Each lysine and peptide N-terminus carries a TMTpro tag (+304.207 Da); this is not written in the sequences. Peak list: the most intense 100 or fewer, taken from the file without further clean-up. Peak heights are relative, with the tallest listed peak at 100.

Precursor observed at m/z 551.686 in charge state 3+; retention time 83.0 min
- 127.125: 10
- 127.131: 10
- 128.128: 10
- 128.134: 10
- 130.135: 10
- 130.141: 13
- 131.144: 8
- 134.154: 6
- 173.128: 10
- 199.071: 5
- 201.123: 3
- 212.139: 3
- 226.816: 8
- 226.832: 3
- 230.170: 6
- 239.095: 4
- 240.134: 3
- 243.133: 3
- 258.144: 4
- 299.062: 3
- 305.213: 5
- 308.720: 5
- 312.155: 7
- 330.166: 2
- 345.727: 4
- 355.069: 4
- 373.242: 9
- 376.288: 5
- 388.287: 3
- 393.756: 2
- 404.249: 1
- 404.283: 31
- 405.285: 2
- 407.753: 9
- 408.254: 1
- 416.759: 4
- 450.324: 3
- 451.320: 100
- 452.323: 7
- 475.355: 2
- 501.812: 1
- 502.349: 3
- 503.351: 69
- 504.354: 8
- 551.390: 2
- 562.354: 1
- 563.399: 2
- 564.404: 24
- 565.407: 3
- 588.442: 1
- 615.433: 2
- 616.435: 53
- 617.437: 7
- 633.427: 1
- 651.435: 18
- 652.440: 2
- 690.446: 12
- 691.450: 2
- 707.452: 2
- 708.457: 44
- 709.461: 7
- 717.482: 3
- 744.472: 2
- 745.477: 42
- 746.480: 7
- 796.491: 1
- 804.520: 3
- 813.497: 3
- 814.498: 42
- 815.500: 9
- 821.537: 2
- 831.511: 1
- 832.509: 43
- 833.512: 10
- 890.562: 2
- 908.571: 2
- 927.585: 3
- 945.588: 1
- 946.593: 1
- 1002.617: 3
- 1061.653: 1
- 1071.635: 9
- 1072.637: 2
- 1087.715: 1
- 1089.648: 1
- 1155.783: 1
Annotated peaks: y1 = 451.320, b2 = 503.351, b3 = 616.435, y4 = 708.457, b5 = 832.509, b5-H2O = 814.498, b4 = 745.477, b1 = 404.283, y2 = 564.404, y3 = 651.435, reporter = 130.141, y4-H2O = 690.446, reporter = 128.134, reporter = 127.131, int. SL-CO = 173.128, reporter = 130.135, reporter = 128.128, b5 iso1 = 833.512, reporter = 127.125, b8-H2O = 1071.635, b5-H2O iso1 = 815.500, b2 iso1 = 504.354, reporter = 131.144, b4 iso1 = 746.480, y1 iso1 = 452.323, y4 iso1 = 709.461, int. LES-H2O = 312.155, b3 iso1 = 617.437, reporter = 134.154, a1 = 376.288, cleaved tag = 305.213, y4-H2O++ = 345.727, int. SLG = 258.144, b7 = 1002.617, b6-H2O = 927.585, y5-NH3 = 804.520, int. SLG-H2O = 240.134, int. LE = 243.133, a4 = 717.482, y2 iso1 = 565.407, int. SL = 201.123, y3 iso1 = 652.440, y5 = 821.537, b1 iso1 = 405.285, a2 = 475.355, b8-H2O iso1 = 1072.637, y4-H2O iso1 = 691.450, int. LES = 330.166, y6-H2O = 890.562, y6 = 908.571, a3 = 588.442, b8 = 1089.648, b6 = 945.588, y3-H2O = 633.427, b6 iso1 = 946.593, a8 = 1061.653
Best match: VVLESLGSIK (very strong)
Chemical formula: C63[13C]14H135N13[15N]4O21 | Theoretical neutral mass: 1652.0370 Da | Intensity explained: 88% | Neutral mass: 1652.036 Da

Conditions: Proteolysis: trypsin. Analysis was carried out on Orbitrap Fusion Lumos.